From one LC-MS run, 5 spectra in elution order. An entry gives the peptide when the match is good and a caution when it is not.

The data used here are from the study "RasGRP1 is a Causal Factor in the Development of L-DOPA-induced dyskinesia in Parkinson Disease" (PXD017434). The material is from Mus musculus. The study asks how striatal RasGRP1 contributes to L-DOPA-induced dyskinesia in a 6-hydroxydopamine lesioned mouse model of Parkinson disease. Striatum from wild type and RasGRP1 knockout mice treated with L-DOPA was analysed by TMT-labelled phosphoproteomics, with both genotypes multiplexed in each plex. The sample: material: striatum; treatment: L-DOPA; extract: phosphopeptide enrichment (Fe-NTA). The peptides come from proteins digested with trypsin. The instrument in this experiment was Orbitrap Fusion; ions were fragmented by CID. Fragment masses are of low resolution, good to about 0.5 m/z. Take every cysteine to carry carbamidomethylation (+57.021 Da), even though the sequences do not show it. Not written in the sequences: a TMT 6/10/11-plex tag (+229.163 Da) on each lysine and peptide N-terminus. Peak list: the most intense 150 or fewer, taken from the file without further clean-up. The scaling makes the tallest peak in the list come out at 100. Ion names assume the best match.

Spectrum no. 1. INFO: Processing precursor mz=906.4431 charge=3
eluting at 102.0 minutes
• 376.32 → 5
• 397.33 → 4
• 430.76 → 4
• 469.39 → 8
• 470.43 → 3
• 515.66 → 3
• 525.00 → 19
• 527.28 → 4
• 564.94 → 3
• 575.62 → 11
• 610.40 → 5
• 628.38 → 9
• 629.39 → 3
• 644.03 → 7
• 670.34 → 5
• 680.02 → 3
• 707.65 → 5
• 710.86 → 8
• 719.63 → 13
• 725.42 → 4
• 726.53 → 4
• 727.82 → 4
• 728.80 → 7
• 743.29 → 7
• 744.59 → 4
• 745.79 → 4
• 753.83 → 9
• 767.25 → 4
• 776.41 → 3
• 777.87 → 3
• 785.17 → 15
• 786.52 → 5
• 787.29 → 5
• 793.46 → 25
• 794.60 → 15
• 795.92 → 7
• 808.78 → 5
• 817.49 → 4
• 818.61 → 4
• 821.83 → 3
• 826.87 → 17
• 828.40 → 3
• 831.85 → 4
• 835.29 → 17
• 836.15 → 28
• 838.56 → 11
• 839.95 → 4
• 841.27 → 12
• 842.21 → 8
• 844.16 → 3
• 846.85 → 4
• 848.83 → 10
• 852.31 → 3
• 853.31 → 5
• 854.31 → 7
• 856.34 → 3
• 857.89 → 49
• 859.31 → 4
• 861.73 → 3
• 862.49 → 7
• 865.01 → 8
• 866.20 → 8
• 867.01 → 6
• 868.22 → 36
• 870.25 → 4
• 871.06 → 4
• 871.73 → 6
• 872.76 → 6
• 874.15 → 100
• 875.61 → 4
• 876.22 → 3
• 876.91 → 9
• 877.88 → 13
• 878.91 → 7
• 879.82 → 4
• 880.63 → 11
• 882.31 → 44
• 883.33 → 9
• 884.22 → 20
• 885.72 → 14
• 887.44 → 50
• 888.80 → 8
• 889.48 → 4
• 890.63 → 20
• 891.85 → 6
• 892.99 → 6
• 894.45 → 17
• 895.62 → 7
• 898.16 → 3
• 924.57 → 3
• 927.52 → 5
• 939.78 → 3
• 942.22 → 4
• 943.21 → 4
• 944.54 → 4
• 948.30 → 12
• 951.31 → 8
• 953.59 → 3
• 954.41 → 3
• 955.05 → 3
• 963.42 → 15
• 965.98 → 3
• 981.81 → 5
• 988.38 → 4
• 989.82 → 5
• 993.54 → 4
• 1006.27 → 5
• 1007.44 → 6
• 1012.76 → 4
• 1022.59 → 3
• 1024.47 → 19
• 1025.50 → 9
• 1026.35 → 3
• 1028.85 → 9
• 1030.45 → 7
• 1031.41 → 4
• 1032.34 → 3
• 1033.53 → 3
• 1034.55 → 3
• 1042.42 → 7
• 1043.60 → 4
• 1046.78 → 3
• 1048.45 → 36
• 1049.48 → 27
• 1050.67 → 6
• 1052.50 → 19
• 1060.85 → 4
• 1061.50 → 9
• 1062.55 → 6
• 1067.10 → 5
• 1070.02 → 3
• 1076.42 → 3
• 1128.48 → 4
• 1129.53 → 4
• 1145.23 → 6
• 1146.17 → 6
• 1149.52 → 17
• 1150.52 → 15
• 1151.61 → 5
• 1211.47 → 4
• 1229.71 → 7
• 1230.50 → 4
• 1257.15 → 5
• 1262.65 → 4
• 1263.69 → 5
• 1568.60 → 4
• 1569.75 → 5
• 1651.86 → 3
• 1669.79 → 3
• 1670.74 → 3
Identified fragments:
793.46,y7
894.45,y8 +T
1048.45,y10 +PG
525.00,y10^2
1149.52,y11 +T
575.62,y11^2
1262.65,y12 +I
838.56,y17^2
743.29,b5
1042.42,b8 +PTT
785.17,b14^2
1669.79,b15 +T
884.22,b16^2 +P
963.42,b18^2 +GT
944.54,b8-98
1024.47,b8-18
835.29,b15^2 or b16-98^2
874.15,precursor-98^3
794.60,y7 isotope
895.62,y8 isotope
1025.50,b8-18 isotope
1043.60,b8 isotope
1049.48,y10 isotope
1150.52,y11 isotope
1670.74,b15 isotope
First choice: SGTST[Phospho]PTTPGSTAITPGTPPSYSSR, 45%; or SGTS[Phospho]TPTTPGSTAITPGTPPSYSSR, 25%; or SGT[Phospho]STPTTPGSTAITPGTPPSYSSR, 10%

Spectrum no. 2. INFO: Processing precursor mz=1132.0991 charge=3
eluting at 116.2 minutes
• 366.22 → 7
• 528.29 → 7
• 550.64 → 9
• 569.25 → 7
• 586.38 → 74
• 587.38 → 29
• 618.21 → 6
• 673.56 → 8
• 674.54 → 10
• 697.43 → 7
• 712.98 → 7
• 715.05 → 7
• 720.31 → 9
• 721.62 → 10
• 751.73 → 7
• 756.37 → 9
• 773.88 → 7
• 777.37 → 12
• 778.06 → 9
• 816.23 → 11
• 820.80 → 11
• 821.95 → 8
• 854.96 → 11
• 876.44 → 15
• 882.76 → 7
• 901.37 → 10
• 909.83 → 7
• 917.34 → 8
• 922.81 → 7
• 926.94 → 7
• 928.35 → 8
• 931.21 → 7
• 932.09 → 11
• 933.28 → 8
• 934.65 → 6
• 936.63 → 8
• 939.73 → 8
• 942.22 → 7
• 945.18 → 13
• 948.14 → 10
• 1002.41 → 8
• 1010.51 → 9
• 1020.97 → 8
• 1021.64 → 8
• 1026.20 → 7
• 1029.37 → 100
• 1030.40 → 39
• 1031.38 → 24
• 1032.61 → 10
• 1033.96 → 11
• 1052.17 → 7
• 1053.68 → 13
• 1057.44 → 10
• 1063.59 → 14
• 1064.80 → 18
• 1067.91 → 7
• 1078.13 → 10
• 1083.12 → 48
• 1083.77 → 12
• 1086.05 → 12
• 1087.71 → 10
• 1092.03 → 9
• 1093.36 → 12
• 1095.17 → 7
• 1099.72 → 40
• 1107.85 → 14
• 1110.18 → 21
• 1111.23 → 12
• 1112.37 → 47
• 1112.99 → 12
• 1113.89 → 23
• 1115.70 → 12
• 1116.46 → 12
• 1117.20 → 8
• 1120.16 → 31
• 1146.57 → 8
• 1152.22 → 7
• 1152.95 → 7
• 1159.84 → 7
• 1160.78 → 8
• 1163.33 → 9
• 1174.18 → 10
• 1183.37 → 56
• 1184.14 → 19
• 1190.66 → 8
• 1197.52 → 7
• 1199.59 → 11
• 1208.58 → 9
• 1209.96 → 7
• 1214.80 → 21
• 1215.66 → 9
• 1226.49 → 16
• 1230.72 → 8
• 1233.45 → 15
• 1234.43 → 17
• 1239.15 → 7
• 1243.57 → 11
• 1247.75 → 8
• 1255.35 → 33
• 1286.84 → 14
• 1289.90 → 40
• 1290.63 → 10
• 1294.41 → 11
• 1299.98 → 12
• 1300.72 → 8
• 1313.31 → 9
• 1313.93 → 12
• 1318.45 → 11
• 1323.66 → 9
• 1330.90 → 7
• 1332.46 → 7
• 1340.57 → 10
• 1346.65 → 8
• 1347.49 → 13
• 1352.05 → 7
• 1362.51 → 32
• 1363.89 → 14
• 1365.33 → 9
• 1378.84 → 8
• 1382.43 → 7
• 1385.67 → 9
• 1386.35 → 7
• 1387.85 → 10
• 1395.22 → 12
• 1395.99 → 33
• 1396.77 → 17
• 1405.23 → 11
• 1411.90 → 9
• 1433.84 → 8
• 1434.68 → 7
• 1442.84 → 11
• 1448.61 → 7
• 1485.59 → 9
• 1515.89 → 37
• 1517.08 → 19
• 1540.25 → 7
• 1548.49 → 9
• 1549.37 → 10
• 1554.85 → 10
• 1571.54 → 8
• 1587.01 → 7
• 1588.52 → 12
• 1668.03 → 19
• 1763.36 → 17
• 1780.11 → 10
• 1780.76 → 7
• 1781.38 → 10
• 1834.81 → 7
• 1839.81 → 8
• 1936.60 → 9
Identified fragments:
586.38,y5
715.05,y6 +E
816.23,y7 +T
917.34,y8 +T
1233.45,y11 +TTN
1362.51,y12 +E
1548.49,y14 +DA
939.73,y17^2 +DSQ
1183.37,y21^2
1247.75,y22^2 +E
901.37,b5
1385.67,b9
1289.90,b20^2
1340.57,b21^2 +T
1405.23,b22^2 +E
1029.37,b7-98
1083.12,b17-98^2
1190.66,b19-98^2
1395.99,b22-18^2
1099.72,precursor-98^3
587.38,y5 isotope
1549.37,y14 isotope
First choice: EN[Deamidated]S[Phospho]MEEPEEMDSQDAETTNTTEPMDHS, 45%; or ENS[Phospho]MEEPEEMDSQDAETTNTTEPMDHS with an M+1 precursor, 35%; or ENS[Phospho]MEEPEEMDSQ[Deamidated]DAETTNTTEPMDHS, 5%
Source protein: Deubiquitinating protein VCPIP1 (Vcpip1, Q8CDG3) | Residues: 1194-1220

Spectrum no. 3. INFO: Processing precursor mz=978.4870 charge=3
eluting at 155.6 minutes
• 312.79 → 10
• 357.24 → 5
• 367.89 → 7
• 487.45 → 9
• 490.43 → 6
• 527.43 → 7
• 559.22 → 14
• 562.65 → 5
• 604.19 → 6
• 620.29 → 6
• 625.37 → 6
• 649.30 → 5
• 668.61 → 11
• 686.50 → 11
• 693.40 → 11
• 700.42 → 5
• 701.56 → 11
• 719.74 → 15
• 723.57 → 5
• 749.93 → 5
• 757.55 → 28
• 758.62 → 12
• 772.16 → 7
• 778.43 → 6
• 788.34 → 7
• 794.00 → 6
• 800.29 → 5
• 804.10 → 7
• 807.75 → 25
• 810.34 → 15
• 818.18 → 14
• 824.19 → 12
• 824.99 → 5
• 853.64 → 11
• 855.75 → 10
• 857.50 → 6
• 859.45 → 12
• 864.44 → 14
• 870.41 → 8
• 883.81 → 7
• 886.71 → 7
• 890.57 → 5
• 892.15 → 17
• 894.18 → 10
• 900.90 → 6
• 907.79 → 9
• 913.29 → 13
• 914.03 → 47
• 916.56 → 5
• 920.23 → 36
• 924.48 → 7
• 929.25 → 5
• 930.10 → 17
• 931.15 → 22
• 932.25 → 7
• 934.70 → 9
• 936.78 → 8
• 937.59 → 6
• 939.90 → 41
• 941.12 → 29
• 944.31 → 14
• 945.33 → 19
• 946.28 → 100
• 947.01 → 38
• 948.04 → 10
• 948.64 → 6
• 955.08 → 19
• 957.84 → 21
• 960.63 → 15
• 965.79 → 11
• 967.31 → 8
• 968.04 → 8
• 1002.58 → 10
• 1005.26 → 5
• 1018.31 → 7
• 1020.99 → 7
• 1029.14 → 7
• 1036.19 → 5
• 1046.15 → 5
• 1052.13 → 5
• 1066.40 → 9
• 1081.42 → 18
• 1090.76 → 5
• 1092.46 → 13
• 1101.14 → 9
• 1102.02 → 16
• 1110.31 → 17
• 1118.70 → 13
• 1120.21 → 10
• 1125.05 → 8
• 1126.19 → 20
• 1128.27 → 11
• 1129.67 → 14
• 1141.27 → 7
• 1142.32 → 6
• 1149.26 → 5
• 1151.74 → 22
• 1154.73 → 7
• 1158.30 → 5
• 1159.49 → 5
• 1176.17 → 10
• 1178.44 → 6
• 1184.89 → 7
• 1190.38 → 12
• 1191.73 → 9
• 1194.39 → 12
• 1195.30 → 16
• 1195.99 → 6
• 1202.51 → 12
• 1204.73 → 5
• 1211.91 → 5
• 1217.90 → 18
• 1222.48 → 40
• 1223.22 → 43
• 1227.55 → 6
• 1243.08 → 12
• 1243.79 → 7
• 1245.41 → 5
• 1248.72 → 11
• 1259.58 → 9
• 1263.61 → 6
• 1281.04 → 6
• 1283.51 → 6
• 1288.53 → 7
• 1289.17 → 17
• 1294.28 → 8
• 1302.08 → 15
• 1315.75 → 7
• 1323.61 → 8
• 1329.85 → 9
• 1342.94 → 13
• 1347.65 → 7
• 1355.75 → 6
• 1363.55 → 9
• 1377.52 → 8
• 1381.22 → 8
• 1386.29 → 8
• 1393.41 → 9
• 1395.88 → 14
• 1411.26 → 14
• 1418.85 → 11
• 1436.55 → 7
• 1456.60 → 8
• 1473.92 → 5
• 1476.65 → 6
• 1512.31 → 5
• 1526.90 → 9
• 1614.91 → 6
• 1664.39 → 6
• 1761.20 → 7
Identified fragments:
701.56,y5
824.19,y13^2
1302.08,y21^2
686.50,b4
1323.61,b20^2
920.23,b14-98^2
1259.58,b19^2 or a9
946.28,precursor-98^3
First choice: TLQNS[Phospho]PSLHSRYWGAPQQREIR, 15%; or EVS[Phospho]FSNKPYFRGEFCSQGVR with an M+1 precursor, 10%

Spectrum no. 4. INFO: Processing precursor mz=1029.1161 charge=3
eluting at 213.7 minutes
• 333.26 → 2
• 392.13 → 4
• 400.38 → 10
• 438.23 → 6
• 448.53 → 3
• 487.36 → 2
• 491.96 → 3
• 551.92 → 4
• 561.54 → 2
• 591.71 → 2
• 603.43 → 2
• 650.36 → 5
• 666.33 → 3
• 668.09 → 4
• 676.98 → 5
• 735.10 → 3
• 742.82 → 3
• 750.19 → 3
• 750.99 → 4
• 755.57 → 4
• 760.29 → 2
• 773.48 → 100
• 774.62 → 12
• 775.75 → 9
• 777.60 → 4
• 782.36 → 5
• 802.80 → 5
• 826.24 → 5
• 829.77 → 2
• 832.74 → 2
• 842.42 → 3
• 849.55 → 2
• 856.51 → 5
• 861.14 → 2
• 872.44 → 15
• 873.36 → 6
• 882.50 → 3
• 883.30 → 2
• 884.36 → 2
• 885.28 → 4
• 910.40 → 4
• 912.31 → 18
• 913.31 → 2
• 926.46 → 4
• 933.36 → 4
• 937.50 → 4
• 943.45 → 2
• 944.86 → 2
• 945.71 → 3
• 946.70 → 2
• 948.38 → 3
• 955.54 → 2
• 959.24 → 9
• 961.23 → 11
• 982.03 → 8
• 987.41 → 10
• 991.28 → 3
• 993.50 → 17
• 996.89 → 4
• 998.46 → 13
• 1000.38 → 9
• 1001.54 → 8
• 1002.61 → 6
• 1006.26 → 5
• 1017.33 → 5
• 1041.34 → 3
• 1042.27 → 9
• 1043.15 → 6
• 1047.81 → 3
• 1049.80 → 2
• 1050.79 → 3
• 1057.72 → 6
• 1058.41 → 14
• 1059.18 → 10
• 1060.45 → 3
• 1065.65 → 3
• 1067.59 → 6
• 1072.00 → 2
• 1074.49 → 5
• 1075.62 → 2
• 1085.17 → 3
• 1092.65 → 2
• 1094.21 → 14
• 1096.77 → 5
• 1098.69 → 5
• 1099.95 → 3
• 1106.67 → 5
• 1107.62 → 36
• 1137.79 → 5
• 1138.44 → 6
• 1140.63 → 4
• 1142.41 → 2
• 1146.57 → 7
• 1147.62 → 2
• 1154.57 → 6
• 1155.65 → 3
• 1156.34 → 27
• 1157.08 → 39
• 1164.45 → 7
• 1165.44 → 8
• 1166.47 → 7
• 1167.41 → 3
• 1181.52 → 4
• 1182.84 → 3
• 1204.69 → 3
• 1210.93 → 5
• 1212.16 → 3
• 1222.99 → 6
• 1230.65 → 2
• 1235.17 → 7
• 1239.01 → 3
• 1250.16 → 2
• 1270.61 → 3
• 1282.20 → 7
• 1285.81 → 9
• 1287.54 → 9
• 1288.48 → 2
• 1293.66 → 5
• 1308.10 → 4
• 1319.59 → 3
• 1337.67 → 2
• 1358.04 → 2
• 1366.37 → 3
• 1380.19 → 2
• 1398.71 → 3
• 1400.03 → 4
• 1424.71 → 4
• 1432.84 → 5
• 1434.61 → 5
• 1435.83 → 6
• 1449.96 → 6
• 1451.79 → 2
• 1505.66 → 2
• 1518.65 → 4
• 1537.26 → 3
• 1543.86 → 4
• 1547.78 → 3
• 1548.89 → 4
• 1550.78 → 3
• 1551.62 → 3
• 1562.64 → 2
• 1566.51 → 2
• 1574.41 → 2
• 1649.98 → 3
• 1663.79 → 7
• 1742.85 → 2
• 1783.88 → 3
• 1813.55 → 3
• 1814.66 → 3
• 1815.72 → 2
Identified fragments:
333.26,y3 +GTR
773.48,y7
872.44,y8 +V
1293.66,y11 +EYE
400.38,b2 +GL
1287.54,b9
1434.61,b10 +F
1547.78,b11 +L
961.23,b14^2 +DEE
1285.81,y21-18^2
1074.49,b8-98
912.31,b14-98^2
993.50,b15-98^2
1058.41,b16-98^2
1042.27,b15^2 or b7-17
1156.34,b18-98^2 or b17^2
774.62,y7 isotope
873.36,y8 isotope
1075.62,b8-98 isotope
1288.48,b9 isotope
First choice: GLPS[Phospho]NNS[Phospho]LDFLDEEYEVPDLDGTR with an M+1 precursor, 98%
Modifications: phosphorylation on S4 and phosphorylation on S7 | Matched intensity: 32%

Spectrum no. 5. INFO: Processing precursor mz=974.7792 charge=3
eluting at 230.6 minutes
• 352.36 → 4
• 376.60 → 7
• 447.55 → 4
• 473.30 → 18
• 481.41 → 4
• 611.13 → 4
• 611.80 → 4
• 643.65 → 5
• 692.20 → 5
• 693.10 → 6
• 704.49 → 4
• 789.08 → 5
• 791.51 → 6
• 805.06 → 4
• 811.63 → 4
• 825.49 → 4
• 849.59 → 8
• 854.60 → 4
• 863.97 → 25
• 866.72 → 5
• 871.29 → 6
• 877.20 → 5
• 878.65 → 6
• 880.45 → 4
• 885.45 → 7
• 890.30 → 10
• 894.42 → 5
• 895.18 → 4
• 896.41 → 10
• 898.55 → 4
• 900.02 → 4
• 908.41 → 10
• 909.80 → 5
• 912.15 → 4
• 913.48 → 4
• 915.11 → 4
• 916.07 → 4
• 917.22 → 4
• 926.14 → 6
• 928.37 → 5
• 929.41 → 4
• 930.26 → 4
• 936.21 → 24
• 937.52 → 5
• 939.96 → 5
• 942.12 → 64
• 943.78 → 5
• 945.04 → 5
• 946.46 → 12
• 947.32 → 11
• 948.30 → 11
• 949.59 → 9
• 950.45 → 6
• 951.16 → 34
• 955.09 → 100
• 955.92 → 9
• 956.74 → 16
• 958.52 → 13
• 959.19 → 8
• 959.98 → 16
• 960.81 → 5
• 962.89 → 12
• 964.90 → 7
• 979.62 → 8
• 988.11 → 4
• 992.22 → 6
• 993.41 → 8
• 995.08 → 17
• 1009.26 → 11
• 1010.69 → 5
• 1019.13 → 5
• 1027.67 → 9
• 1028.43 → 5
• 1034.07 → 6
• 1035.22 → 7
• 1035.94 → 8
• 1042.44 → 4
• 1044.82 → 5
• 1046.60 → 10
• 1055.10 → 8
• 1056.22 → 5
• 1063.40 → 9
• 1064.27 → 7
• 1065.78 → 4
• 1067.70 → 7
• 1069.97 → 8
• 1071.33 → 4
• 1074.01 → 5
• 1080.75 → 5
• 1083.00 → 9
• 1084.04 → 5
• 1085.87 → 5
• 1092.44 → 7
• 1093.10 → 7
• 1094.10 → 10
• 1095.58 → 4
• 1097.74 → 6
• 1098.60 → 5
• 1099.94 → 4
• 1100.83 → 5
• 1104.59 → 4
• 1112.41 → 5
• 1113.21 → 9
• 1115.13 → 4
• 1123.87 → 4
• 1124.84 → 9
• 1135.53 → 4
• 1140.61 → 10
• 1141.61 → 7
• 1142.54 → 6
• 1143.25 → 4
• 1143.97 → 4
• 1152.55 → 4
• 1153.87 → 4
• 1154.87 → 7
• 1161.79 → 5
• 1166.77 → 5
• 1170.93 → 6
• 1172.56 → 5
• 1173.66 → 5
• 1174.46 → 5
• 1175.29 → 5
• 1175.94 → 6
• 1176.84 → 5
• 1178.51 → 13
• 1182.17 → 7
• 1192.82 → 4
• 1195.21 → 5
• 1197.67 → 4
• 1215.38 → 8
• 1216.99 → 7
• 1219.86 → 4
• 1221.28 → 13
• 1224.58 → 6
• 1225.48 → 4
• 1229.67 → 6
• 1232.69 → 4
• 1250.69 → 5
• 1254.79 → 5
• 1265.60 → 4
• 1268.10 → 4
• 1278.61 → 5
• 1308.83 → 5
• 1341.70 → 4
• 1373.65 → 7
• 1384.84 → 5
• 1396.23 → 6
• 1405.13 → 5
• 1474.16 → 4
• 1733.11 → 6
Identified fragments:
473.30,y2 +PK
959.19,y6
880.45,b6
979.62,b7 +V
1113.21,b18^2
948.30,y7-98
962.89,y15-18^2
1046.60,y7 or b17-18^2
942.12,precursor-98^3
First choice: ESAEFSVLEYSEMGSSFN[Deamidated]GS[Phospho]PK with an M+1 precursor, 75%